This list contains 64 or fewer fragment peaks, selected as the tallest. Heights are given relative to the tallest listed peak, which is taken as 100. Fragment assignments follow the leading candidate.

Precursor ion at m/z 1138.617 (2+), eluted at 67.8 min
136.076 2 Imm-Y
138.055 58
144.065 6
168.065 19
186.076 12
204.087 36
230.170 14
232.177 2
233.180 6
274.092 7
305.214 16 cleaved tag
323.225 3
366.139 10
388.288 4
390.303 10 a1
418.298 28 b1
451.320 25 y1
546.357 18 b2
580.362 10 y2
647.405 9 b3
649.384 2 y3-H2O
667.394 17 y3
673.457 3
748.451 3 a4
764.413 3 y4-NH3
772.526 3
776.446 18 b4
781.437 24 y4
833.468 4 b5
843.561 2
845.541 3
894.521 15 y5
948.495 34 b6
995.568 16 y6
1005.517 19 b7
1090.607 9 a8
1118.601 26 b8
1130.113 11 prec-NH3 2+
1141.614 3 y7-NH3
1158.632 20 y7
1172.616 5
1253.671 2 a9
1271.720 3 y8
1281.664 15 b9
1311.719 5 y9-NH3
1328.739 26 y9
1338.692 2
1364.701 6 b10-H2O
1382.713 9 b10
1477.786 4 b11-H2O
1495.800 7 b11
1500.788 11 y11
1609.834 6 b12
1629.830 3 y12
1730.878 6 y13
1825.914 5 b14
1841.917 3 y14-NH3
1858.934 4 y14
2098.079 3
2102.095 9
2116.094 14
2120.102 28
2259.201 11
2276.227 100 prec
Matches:
- (tmtpro)-LQTEGDGIYTLNSEK(tmtpro), probability 0.99
Modifications: a TMTpro tag on the N-terminus and a TMTpro tag on K15 | Formula: C87[13C]14H164N20[15N]4O34 | Calculated mass: 2275.2193 Da | Explained intensity: 68% | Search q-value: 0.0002 | Source protein: Haptoglobin (Hp, P06866) | Stretches of unproven order: none

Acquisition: Species sampled: Rattus norvegicus. Recorded for this sample: material: hippocampus; time: young adult (8 weeks old at start); tmt mix: ethanol gavage and water gavage rats; fraction: 22. The proteins underwent trypsin digestion. The peptides were measured on Q Exactive HF.